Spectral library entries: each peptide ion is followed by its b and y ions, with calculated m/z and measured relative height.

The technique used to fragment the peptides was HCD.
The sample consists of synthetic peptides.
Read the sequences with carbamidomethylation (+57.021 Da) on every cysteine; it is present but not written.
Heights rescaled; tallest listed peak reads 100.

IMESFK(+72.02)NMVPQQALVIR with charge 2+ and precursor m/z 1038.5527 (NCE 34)
BEGIN PEAKS
[175.119:12] y1;
[245.132:6] b2;
[288.203:5] y2;
[374.174:3] b3;
[387.271:4] y3;
[461.206:1] b4;
[500.355:3] y4;
[571.393:3] y5;
[608.275:1] b5;
[699.451:2] y6;
[808.391:2] b6;
[827.510:2] y7;
[922.434:1] b7;
[924.562:100] y8;
[1023.631:20] y9;
[1053.474:3] b8;
[1154.671:14] y10;
[1268.714:27] y11;
[1468.830:13] y12;
[1615.899:3] y13;
[1702.931:3] y14;
[1831.974:2] y15
END PEAKS

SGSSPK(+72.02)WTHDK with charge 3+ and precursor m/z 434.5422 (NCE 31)
BEGIN PEAKS
[145.061:54] b2;
[147.113:70] y1;
[200.103:13] y3²⁺;
[232.093:9] b3;
[250.627:1] y4²⁺;
[262.140:10] y2;
[319.125:19] b4;
[343.666:2] y5²⁺;
[399.199:32] y3;
[443.725:4] y6²⁺;
[492.251:100] y7²⁺;
[500.246:21] y4;
[535.767:18] y8²⁺;
[579.283:12] y9²⁺;
[616.294:2] b6;
[686.326:31] y5;
[886.442:8] y6;
[983.495:13] y7;
[1070.526:1] y8
END PEAKS

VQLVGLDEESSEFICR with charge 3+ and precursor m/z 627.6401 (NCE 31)
BEGIN PEAKS
[175.119:77] y1;
[228.134:95] b2;
[335.150:63] y2;
[341.218:59] b3;
[362.676:1] y5²⁺;
[440.287:13] b4;
[448.234:31] y3;
[497.308:3] b5;
[514.229:8] y8²⁺;
[595.302:100] y4;
[610.392:21] b6;
[636.264:1] y10²⁺;
[721.317:1] y12²⁺;
[724.345:44] y5;
[725.419:12] b7;
[811.377:42] y6;
[898.409:48] y7;
[983.504:4] b9;
[1027.451:13] y8;
[1070.536:5] b10;
[1156.494:1] y9;
[1157.568:3] b11;
[1271.521:4] y10;
[1441.626:2] y12
END PEAKS

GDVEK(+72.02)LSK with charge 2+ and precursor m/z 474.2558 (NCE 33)
BEGIN PEAKS
[147.113:21] y1;
[173.056:21] b2;
[234.145:47] y2;
[272.124:8] b3;
[338.697:1] y5²⁺;
[347.229:34] y3;
[388.232:8] y6²⁺;
[401.167:3] b4;
[547.345:60] y4;
[601.283:2] b5;
[676.388:100] y5;
[775.456:37] y6
END PEAKS

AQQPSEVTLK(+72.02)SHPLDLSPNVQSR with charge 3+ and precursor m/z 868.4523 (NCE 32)
BEGIN PEAKS
[175.119:53] y1;
[200.103:84] b2;
[328.162:33] b3;
[350.690:1] y6²⁺;
[390.210:5] y3;
[394.206:1] y7²⁺;
[489.278:1] y4;
[613.330:2] y11²⁺;
[641.289:1] b6;
[681.860:3] y12²⁺;
[700.374:14] y6;
[787.406:14] y7;
[825.434:15] y14²⁺;
[841.405:1] b8;
[881.976:7] y15²⁺;
[900.490:16] y8;
[932.500:12] y16²⁺;
[952.492:1] b17²⁺;
[954.489:1] b9;
[982.034:18] y17²⁺;
[1015.517:7] y9;
[1046.555:20] y18²⁺;
[1090.071:10] y19²⁺;
[1128.601:7] y10;
[1138.598:100] y20²⁺;
[1154.605:1] b10;
[1202.627:4] y21²⁺;
[1225.654:35] y11;
[1362.712:12] y12;
[1449.745:7] y13;
[1649.861:1] y14;
[1762.945:1] y15
END PEAKS

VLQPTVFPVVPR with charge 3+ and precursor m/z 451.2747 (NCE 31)
BEGIN PEAKS
[136.589:2] y2²⁺;
[175.119:33] y1;
[186.124:2] y3²⁺;
[213.160:19] b2;
[272.172:23] y2;
[284.184:50] y5²⁺;
[341.218:15] b3;
[357.719:16] y6²⁺;
[371.240:33] y3;
[407.253:3] y7²⁺;
[438.271:4] b4;
[470.309:30] y4;
[506.303:4] y9²⁺;
[539.319:2] b5;
[567.361:100] y5;
[638.387:7] b6;
[714.430:12] y6;
[785.456:9] b7;
[813.498:1] y7;
[914.546:5] y8
END PEAKS